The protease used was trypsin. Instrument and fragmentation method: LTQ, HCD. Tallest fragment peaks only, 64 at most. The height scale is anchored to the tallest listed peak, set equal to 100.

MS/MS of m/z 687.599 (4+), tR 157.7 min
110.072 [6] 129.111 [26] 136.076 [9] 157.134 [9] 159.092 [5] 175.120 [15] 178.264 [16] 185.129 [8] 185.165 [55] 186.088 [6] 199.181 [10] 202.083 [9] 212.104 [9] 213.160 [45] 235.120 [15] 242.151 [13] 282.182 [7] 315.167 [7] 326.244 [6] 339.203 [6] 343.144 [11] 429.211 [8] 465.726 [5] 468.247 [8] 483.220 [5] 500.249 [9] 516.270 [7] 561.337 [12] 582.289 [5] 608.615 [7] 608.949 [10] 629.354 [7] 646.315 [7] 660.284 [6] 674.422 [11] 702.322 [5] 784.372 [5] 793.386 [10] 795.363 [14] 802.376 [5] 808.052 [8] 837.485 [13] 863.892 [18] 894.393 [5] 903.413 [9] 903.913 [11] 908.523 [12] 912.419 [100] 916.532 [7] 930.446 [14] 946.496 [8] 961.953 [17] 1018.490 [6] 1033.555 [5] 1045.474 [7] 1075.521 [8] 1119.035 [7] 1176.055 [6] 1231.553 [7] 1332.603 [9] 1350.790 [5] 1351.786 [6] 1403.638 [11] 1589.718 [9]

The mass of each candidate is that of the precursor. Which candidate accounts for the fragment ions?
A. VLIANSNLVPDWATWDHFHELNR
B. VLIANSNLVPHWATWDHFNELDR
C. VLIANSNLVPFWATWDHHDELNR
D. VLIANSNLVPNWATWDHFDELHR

Candidate B, VLIANSNLVPHWATWDHFNELDR.

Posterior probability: 99%
Ions assigned: y14++ (912.42) | a2 (185.17) | b2 (213.16) | y13++ (863.89) | y15++ (961.95) | y1 (175.12) | internal PH (235.12) | y12++ (795.36) | y7 (930.45) | y14-NH3++ (903.91) | y11 (1403.64) | y14+++ M+1 (608.95) | y6 (793.39) | internal NS (202.08) | y14-H2O++ (903.41) | y12 (1589.72) | internal IA-CO (157.13) | y10 (1332.60) | y20+++ (808.05) | internal IA (185.13) | y17++ (1075.52) | internal NSNL (429.21) | y14+++ (608.62) | y5 (646.32) | internal SNL (315.17) | y18++ (1119.04) | y8 (1045.47) | y9 (1231.55) | b3 (326.24) | y19++ (1176.06) | imm. H (110.07) | internal AN (186.09) | y16++ (1018.49) | y19+++ (784.37) | y7++ (465.73) | imm. W (159.09) | y11++ (702.32)